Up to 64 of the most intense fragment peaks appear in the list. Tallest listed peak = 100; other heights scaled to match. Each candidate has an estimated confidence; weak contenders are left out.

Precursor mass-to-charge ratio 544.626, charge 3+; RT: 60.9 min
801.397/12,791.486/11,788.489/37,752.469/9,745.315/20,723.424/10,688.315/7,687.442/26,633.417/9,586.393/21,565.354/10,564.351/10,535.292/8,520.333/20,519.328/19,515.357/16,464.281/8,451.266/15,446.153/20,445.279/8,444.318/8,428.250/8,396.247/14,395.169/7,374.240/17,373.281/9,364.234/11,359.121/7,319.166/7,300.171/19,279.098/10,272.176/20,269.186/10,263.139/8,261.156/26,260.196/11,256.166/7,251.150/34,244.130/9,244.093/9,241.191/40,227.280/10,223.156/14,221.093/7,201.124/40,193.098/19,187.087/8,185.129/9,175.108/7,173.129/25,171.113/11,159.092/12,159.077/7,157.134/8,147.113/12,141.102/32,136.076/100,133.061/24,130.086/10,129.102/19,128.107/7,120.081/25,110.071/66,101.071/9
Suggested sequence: LWSDQDVTTAAALLK (0.99)
Molecular formula: C73H118N18O24
Calculated mass: 1630.8566 Da
Matched intensity: 27%
Cleavages seen: 10 of 14
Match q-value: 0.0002
Precursor neutral mass: 1630.856 Da
Order not fixed by the main ion series: L1-W2, S3-D6
Ions assigned: 788.489 y8 | 687.442 y7 | 586.393 y6 | 272.176 a2 | 745.315 b6 | 446.153 internal-SDQD | 300.171 b2 | 129.102 y1-H2O | 515.357 y5 | 147.113 y1 | 159.092 Imm-W | 260.196 y2 | 130.086 y1-NH3 | 373.281 y3 | 101.071 Imm-Q | 244.130 internal-TAA | 444.318 y4 | 359.121 internal-DQD | 256.166 internal-AAL

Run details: The protein sample was treated with trypsin for digestion. Ion dissociation was performed by HCD.